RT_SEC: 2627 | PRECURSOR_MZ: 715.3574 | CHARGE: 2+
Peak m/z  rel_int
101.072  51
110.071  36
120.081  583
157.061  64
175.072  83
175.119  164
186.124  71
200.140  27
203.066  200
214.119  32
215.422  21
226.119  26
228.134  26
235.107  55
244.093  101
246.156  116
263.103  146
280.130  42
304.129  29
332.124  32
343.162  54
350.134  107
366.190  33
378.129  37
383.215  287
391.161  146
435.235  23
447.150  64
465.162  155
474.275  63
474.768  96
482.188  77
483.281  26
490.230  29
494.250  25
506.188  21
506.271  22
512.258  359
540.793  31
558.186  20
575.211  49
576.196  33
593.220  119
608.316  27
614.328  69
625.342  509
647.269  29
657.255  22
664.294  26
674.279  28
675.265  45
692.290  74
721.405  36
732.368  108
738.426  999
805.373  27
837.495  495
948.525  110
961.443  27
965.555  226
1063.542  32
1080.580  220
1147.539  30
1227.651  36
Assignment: SDFDQVLLEHAR
Match probability: 99%
Molecular formula: C62H96N18O21
Precursor mass error: +0.4 ppm
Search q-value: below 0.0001
Taxon: Frankia alni
Residues whose order the peaks leave open: S1-D2
Matched peaks:
y6 738.426
immonium F 120.081
y5 625.342
y7 837.495
y4 512.258
y3 383.215
y8 965.555
y9 1080.580
b2 203.066
y1 175.119
b4 465.162
internal FDQ 391.161
internal DF 263.103
b5 593.220
y2 246.156
y8-NH3 948.525
b3 350.134
internal DQ 244.093
y8-NH3++ 474.768
a2 175.072
b6 692.290
y10++ 614.328
b4-H2O 447.150
y8-H2O++ 474.275
internal DF-CO 235.107
internal DQV 343.162
immonium Q 101.072
b5-H2O 575.211
b6-NH3 675.265
internal DFD 378.129
y10 1227.651
y6-NH3 721.405
immonium H 110.071
b5-NH3 576.196
y3-NH3 366.190
b3-H2O 332.124
y9++ 540.793
internal FDQV 490.230
b6-H2O 674.279
internal QV-CO 200.140
y5-NH3 608.316
b7 805.373
a6 664.294
internal QV 228.134
y8++ 483.281
y4-H2O 494.250
internal DFDQ 506.188

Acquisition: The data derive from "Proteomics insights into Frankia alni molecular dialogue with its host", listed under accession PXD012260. The biological material was derived from Frankia alni ACN14a. Recorded for this sample: strain: ACN14a. The proteins were cleaved with trypsin. The experiment used Q Exactive as its mass spectrometer.